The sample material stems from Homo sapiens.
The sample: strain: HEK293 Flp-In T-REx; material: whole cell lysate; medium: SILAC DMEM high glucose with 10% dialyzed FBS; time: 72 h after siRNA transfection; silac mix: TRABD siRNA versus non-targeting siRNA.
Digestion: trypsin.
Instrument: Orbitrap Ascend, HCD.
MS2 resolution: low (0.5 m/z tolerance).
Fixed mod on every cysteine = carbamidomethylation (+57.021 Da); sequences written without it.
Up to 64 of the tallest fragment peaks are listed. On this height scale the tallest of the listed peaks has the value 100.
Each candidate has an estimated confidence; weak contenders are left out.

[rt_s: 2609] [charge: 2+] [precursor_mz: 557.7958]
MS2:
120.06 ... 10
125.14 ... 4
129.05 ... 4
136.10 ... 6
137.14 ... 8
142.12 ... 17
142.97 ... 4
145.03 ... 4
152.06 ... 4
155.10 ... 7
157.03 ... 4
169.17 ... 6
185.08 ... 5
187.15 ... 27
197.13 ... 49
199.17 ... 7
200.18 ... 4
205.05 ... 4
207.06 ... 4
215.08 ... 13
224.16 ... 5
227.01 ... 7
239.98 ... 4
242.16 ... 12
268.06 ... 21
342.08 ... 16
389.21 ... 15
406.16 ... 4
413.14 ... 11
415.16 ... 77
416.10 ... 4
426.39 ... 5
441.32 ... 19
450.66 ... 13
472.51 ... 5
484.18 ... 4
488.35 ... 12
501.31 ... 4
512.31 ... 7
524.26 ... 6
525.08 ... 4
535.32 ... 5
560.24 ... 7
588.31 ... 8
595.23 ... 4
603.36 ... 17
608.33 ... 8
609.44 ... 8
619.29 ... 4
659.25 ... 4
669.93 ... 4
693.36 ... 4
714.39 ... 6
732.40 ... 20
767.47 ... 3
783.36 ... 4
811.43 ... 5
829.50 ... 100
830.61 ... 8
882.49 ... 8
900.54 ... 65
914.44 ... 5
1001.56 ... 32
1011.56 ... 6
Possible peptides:
* LTAPEDVFSK(+8): 99%
Mods: a heavy SILAC label on K10
Theoretical neutral mass: 1113.5797 Da
Precursor mass error: -2.4 ppm
Intensity explained: 70%
Backbone bonds with an ion: 9 of 9
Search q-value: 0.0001
Protein: Nuclear pore complex protein Nup205 (NUP205, Q92621)
Observed mass: 1113.577 Da
Peak labels: {"y7": 829.50, "y7^2": 415.16, "y8": 900.54, "b2-18": 197.13, "y9": 1001.56, "a2": 187.15, "b3-18": 268.06, "y6": 732.40, "y5": 603.36, "y3": 389.21, "y8^2": 450.66, "b2": 215.08, "y4": 488.35, "y2": 242.16, "immonium F": 120.06, "y7+i": 830.61, "y8-18": 882.49, "y1-18": 137.14, "b5": 512.31, "y1": 155.10, "y6-18": 714.39, "y7-18": 811.43, "y2-18": 224.16, "y9^2": 501.31}